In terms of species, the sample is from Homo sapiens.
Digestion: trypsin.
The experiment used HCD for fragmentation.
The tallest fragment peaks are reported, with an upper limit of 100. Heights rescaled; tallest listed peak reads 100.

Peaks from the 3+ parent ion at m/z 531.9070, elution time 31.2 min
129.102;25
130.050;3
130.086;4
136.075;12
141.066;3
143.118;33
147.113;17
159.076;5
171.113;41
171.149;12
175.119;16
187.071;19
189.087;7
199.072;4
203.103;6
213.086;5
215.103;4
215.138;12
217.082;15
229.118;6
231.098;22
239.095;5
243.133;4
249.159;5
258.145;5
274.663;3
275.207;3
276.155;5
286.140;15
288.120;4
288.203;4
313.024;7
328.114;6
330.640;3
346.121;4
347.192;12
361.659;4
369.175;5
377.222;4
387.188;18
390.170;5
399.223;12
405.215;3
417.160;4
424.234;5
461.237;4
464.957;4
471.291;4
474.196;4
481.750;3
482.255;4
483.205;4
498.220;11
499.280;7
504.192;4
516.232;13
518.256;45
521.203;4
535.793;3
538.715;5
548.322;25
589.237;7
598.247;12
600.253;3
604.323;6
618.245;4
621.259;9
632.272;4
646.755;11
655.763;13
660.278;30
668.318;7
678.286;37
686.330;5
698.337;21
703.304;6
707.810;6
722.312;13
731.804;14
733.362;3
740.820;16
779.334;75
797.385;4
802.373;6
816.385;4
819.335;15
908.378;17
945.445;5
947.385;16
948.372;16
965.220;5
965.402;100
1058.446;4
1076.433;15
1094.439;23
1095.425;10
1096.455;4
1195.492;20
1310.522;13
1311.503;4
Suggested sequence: IGLDTEGETC[Carbamidomethyl]GNAEK
Estimated confidence: 0.99
Modified residues: carbamidomethylation on C10
Molecular formula: C63H104N18O28S
Calculated monoisotopic mass: 1592.6988 Da
Share of listed intensity explained: 72%
Bonds covered: 14 of 14
Residues whose order the peaks leave open: none
Matched peaks:
129.102 y1-H2O
130.086 y1-NH3
143.118 a2
147.113 y1
159.076 internal-EG-CO
171.113 b2
187.071 internal-EG
189.087 internal-DT-CO
199.072 internal-DT-H2O
203.103 internal-TE-CO
213.086 internal-TE-H2O
217.082 internal-DT
229.118 internal-LD
231.098 internal-TE
258.145 y2-H2O
276.155 y2
286.140 internal-GLD
288.120 internal-TEG
328.114 internal-DTE-H2O
330.640 y6-H2O²⁺
346.121 internal-DTE
347.192 y3
387.188 internal-GLDT
390.170 y7²⁺
399.223 b4
417.160 internal-TEGE
461.237 y4
474.196 y9-H2O²⁺
482.255 b5-H2O
483.205 y9²⁺
518.256 y5
538.715 y10-H2O²⁺
589.237 y11-H2O²⁺
598.247 y11²⁺
646.755 y12-H2O²⁺
655.763 y12²⁺
660.278 y6-H2O
668.318 b7-H2O
678.286 y6
686.330 b7
703.304 y13-H2O²⁺
731.804 y14-H2O²⁺
740.820 y14²⁺
779.334 y7
908.378 y8
947.385 y9-H2O
948.372 y9-NH3
965.402 y9
1058.446 b10-H2O
1076.433 y10-H2O
1094.439 y10
1195.492 y11
1310.522 y12